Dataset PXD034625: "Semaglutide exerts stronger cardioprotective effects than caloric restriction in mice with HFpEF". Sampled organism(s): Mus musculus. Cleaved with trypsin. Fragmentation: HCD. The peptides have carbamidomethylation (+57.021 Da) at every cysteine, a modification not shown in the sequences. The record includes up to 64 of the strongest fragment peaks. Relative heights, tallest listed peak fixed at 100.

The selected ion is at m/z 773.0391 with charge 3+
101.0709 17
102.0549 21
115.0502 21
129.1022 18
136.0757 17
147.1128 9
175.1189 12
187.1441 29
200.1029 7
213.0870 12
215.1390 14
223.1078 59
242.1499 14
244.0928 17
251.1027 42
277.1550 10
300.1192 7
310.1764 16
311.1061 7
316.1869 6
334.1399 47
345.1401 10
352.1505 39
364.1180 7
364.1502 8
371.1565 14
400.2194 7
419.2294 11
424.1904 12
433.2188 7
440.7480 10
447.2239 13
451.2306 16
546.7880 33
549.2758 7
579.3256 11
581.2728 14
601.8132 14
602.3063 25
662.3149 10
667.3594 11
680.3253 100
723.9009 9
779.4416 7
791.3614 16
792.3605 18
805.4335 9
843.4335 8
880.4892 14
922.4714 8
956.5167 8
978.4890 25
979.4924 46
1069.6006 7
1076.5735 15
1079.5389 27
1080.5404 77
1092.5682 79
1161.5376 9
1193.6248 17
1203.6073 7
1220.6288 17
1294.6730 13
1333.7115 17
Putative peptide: GGETSEM(ox)YLIQPDTSIKP(ox)YR
Confidence: fair
Observed mass: 2316.095 Da
Fragment ions: 101.0709: immonium Q, 102.0549: immonium E, 115.0502: b2, 136.0757: immonium Y, 175.1189: y1, 244.0928: b3, 345.1401: b4, 364.1180: internal SEM(ox), 424.1904: internal M(ox)YL, 433.2188: y3-H2O, 440.7480: y7++, 451.2306: y3, 546.7880: y9++, 579.3256: y4, 601.8132: y10-H2O++, 602.3063: y10-NH3++, 667.3594: y11++, 723.9009: y12++, 779.4416: y6, 805.4335: y13++, 880.4892: y7, 978.4890: y8-NH3, 1092.5682: y9, 1161.5376: b11-CH4SO, 1203.6073: y10-NH3, 1220.6288: y10, 1333.7115: y11